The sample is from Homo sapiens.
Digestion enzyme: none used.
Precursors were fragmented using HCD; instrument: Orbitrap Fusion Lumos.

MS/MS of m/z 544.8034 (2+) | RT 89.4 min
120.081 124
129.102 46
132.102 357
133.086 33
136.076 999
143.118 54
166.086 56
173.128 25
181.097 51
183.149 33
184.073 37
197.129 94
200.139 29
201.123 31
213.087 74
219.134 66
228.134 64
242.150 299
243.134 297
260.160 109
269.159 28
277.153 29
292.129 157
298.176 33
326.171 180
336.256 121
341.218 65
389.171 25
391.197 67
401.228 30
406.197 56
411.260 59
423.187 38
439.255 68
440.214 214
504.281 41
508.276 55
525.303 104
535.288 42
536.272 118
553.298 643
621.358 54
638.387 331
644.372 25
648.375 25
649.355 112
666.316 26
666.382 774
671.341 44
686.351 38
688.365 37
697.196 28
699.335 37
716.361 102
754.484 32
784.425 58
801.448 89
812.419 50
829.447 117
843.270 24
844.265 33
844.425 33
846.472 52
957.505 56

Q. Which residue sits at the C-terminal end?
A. Leucine or isoleucine, L/I.

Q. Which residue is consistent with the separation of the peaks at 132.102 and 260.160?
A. gap=128.058; residue=glutamine (Q); residue mass=128.059

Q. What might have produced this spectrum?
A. LPDINIYQL
ID confidence: 99%
Could also be: nothing close

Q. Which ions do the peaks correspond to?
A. 136.076: immonium Y; 666.382: b6; 553.298: b5; 132.102: y1; 638.387: a6; 242.150: y2-H2O; 243.134: y2-NH3; 440.214: int PDIN; 326.171: b3; 292.129: int YQ; 536.272: b5-NH3; 829.447: b7; 649.355: b6-NH3; 260.160: y2; 525.303: a5; 716.361: int PDINIY; 801.448: a7; 213.087: int PD; 439.255: b4; 391.197: int NIY; 341.218: int INI; 228.134: int IN; 411.260: a4; 406.197: y3-NH3; 957.505: b8; 812.419: b7-NH3; 535.288: b5-H2O; 504.281: int INIY; 298.176: a3; 183.149: a2; 277.153: int IY; 200.139: int IN-CO; 648.375: b6-H2O

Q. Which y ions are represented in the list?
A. y1 and y2.

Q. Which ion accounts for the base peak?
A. The annotation at m/z 136.076 is immonium Y, which stands for the immonium ion of tyrosine.